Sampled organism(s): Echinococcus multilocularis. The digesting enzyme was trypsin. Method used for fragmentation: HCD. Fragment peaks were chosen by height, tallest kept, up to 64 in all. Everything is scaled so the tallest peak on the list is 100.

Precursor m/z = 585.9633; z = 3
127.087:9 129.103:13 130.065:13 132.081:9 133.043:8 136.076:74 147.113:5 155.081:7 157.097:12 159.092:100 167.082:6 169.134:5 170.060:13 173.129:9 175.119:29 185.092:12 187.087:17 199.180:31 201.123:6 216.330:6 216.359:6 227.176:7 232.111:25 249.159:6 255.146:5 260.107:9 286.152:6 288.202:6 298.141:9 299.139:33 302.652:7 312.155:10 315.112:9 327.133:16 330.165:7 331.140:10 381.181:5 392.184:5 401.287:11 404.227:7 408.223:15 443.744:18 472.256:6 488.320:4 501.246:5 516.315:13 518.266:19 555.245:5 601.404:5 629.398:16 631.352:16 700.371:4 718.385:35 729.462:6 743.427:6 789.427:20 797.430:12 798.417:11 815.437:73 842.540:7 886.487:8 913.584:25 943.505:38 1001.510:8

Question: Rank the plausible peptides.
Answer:
- YYLDTVWPSINTQR - 0.99

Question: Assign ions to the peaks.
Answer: 175.12: y1, 404.23: y3, 518.27: y4, 631.35: y5, 718.39: y6, 815.44: y7, 408.22: y7²⁺, 1001.51: y8, 327.13: b2, 555.25: b4, 286.15: y2-NH3, 501.25: y4-NH3, 700.37: y6-H2O, 797.43: y7-H2O, 798.42: y7-NH3, 299.14: a2, 157.10: internal-PS-CO, 167.08: internal-PS-H2O, 173.13: internal-TV-CO, 185.09: internal-PS, 201.12: internal-TV, 312.16: internal-LDT-H2O, 330.17: internal-LDT, 392.18: internal-YLD, 136.08: imm Y, 159.09: imm W
Further peaks fit a co-eluting peptide: LLGPC(cam)LDILR [z=2] - 227.18: b2, 288.20: y2, 401.29: y3, 516.32: y4, 629.40: y5, 789.43: y6, 886.49: y7, 943.51: y8